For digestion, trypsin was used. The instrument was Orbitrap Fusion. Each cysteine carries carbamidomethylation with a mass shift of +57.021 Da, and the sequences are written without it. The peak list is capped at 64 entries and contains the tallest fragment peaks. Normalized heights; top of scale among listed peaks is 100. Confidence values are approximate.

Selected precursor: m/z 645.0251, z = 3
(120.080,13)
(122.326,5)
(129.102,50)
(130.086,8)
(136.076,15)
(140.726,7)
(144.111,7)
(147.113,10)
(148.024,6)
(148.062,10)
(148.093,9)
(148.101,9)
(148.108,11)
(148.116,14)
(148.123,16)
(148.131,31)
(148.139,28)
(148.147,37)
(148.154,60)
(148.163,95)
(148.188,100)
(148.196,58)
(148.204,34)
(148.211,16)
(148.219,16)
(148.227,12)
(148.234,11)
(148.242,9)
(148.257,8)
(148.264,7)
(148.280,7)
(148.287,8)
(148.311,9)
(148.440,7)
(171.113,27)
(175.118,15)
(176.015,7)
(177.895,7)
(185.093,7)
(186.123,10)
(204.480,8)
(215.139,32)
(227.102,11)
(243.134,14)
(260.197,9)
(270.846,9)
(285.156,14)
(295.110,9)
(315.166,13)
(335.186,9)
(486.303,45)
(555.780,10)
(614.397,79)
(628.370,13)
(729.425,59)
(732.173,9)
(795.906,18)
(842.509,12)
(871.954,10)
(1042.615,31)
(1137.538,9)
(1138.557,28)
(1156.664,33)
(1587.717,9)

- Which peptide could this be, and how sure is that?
  LGNVM[Oxidation]FVNSLIDKPITR - secure

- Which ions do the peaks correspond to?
  y(1) = 175.118; y(4) = 486.303; y(5) = 614.397; y(6) = 729.425; y(7) = 842.509; y(9) = 1042.615; y(10) = 1156.664; y(11)^2+ = 628.370; b(2) = 171.113; b(3) = 285.156; y(3)-18^2+ = 186.123; internal NSL = 315.166; immonium F = 120.080